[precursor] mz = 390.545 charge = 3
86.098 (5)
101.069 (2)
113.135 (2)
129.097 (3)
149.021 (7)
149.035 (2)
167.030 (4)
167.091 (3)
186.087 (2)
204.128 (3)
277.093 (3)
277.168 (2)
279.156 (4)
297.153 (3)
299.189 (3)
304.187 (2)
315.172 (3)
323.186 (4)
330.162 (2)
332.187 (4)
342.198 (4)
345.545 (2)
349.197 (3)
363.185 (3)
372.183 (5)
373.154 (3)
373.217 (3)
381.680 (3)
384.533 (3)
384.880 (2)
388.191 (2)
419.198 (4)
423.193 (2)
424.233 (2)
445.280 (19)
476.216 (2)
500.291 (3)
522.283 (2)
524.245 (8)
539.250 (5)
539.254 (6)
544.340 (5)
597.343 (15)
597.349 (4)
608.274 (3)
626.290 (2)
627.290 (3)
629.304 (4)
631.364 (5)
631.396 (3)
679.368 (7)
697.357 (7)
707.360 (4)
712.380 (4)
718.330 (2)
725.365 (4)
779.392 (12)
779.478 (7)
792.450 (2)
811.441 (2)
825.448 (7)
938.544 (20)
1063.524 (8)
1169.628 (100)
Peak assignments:
mz,ion
86.098,immonium L/I
167.091,a1
315.172,y3-17
323.186,b2
332.187,y3
363.185,b6^2+
384.880,precursor-17^3+
424.233,b3
445.280,y4
539.254,b4
544.340,y5
608.274,b5-18
626.290,b5
707.360,b6-18
725.365,b6
1169.628,precursor
Sequence: H(+57.02)KTDSVIQGK, 0.30; (+57.02)-HKTDSVIQGK, 0.30; HK(+57.02)TDSVIQGK, 0.15
Precursor neutral mass: 1168.613 Da

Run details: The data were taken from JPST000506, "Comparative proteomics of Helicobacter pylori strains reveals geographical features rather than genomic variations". Sample details: organism: Helicobacter pylori. The sample was digested using trypsin.